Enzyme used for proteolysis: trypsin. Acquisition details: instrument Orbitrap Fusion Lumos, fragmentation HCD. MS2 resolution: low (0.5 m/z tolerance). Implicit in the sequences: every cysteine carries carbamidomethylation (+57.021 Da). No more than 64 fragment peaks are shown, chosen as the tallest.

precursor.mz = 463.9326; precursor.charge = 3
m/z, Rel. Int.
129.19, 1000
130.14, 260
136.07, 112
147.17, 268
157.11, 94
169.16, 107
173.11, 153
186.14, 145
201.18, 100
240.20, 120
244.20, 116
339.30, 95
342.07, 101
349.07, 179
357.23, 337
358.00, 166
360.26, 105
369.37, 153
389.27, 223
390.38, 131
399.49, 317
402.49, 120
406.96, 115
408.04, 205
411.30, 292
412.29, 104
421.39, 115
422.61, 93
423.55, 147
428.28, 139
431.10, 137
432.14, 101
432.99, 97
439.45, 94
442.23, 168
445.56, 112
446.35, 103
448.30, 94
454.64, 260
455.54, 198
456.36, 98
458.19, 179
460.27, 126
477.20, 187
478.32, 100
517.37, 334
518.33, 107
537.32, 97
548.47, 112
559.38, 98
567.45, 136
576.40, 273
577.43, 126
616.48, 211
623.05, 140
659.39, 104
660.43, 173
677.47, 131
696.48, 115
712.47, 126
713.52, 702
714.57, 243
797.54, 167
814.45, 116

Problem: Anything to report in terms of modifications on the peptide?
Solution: No modification to report.

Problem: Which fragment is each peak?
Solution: [(129.19, "y1-H2O or b2(2+)"), (713.52, "y6"), (357.23, "y6(2+)"), (517.37, "y4"), (576.40, "b5"), (147.17, "y1"), (714.57, "y6 iso1"), (389.27, "y3"), (616.48, "y5"), (408.04, "y7(2+)"), (567.45, "y10(2+)"), (677.47, "b6"), (460.27, "b4-NH3"), (577.43, "b5 iso1"), (240.20, "b2-NH3"), (814.45, "y7"), (136.07, "Y immonium"), (518.33, "y4 iso1"), (659.39, "b6-H2O"), (559.38, "b5-NH3"), (339.30, "b6(2+)")]

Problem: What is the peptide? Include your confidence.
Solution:
1. KQGYVTPVKNQK (confidence 99%)

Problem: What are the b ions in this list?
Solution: b5 and b6.

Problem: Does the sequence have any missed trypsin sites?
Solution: The peptide has 2, after K1 and K9.

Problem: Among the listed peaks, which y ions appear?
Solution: y1, y3, y4, y5, y6, y7 and y10.